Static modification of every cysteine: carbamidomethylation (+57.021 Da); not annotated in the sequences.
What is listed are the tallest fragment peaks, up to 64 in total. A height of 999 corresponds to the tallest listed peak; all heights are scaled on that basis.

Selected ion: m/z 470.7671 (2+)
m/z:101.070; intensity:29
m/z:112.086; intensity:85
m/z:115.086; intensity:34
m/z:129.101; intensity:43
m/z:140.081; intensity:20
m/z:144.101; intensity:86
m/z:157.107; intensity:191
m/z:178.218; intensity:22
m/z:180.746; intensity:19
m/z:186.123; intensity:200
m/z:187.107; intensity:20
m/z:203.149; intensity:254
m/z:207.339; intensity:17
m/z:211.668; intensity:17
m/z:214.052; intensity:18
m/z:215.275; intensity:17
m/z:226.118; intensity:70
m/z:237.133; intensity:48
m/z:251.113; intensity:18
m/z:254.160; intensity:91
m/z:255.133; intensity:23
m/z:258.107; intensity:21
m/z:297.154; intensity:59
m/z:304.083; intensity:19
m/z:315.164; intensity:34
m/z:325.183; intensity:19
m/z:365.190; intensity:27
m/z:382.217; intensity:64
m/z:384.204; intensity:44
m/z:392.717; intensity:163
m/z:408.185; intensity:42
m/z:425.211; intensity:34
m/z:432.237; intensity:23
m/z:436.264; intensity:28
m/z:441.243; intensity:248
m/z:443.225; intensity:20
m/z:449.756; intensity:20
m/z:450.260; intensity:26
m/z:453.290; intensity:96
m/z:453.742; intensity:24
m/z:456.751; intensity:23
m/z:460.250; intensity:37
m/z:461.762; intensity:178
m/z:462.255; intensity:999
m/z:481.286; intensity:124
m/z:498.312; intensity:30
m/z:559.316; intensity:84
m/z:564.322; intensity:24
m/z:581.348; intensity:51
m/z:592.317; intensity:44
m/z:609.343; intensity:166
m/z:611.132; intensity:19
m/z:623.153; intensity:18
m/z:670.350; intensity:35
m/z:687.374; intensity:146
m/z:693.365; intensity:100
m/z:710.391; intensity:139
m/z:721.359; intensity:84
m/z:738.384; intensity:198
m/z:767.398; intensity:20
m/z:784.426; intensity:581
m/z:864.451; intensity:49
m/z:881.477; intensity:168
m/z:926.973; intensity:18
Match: RPQVQER[Dimethyl] 0.90
Theoretical neutral mass: 939.5250 Da
Explained intensity: 73%
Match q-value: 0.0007
Order not shown by the fragments: none
Fragment assignments:
101.07  imm(Q)
112.09  imm(R-NH3)
186.12  y1-NH3
203.15  y1
226.12  PQ internal
237.13  b2-NH3
254.16  b2
258.11  QE internal
315.16  y2-NH3
325.18  PQV internal
365.19  b3-NH3
382.22  b3
384.20  y6-NH3^2
392.72  y6^2
443.23  y3-NH3
453.29  a4
460.25  y3
461.76  precursor-H2O^2
462.26  precursor-NH3^2
481.29  b4
559.32  y4
581.35  a5
592.32  b5-NH3
609.34  b5
670.35  y5-NH3
687.37  y5
710.39  a6
721.36  b6-NH3
738.38  b6
767.40  y6-NH3
784.43  y6

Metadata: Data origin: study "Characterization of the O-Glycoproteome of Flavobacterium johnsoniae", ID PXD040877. The sample is from Flavobacterium johnsoniae UW101. Recorded for this sample: strain: UW101; material: soluble fraction; extract: SDS-PAGE gel bands, trypsin digest. The proteins had been digested by trypsin. The instrument in this experiment was Orbitrap Fusion Lumos.